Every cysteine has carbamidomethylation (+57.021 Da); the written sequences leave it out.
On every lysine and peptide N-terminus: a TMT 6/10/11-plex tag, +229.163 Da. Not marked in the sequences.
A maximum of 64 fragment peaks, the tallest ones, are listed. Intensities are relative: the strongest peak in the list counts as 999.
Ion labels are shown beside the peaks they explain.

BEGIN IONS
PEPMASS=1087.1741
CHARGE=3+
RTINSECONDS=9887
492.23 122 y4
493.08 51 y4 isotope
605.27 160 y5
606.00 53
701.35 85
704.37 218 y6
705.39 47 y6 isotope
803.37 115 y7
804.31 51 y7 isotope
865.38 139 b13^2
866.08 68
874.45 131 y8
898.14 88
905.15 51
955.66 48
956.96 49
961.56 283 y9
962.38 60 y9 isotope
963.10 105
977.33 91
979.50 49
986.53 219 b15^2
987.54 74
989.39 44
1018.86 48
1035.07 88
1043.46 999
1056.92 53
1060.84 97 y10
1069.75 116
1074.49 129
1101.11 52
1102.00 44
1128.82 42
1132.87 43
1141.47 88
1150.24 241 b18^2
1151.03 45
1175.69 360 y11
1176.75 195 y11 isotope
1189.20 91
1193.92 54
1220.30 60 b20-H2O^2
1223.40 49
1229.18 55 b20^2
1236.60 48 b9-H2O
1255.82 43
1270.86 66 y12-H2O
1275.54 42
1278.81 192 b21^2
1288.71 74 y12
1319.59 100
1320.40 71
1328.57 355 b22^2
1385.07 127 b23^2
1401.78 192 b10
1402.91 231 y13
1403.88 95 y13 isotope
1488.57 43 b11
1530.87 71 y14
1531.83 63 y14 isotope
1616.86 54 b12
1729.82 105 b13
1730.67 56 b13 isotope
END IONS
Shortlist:
1) MTEDM(ox)NDDGFSQIQNIDVSAVVIDAMR [60%]
2) M(ox)TEDMNDDGFSQIQNIDVSAVVIDAMR [40%]
These differ only in where the modification sits.
Protein's organism: Paratrimastix pyriformis | Measured neutral mass: 3258.500 Da

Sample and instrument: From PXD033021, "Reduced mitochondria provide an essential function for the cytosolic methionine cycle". Sampled organism(s): Paratrimastix pyriformis. Experimental condition: material: cells; tmt channels: differential centrifugation subcellular fractions (LOPIT). The proteins were cleaved with trypsin. Note that the data were acquired on Orbitrap Fusion with CID fragmentation. Fragment m/z values are accurate only to about 0.5.